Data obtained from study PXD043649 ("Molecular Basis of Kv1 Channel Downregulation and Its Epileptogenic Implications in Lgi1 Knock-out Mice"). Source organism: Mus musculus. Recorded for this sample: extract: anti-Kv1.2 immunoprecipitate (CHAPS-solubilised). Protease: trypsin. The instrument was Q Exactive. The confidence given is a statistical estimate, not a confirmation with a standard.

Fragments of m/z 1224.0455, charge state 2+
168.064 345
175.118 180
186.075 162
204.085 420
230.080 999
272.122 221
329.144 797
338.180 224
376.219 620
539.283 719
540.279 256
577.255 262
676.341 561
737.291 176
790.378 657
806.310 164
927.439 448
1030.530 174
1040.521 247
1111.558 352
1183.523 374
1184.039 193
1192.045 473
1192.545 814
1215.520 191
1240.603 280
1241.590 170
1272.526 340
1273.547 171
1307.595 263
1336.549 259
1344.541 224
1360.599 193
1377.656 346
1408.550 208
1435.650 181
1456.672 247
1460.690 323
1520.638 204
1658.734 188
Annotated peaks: 230.080 -> b2, 329.144 -> b3, 376.219 -> y3, 539.283 -> y4, 577.255 -> b5, 676.341 -> y5, 737.291 -> b6, 790.378 -> y6, 806.310 -> b7-H2O, 927.439 -> y7, 1040.521 -> y8, 1111.558 -> y9, 1192.045 -> p-CH4SO^2+, 1192.545 -> p-CH4SO^2+ 13C, 1215.520 -> p-NH3^2+, 1240.603 -> y10, 1272.526 -> b11-CH4SO, 1336.549 -> b11, 1377.656 -> y11, 1460.690 -> y12-CH4SO, 1520.638 -> b13
Proposed peptide: (cam)-GDVFTC(cam)SVM(ox)HEALHNHYTQK
Confidence: 55%
Lower-ranked matches: GD(cam)VFTC(cam)SVM(ox)HEALHNHYTQK, probability 20%
Neutral mass: 2446.076 Da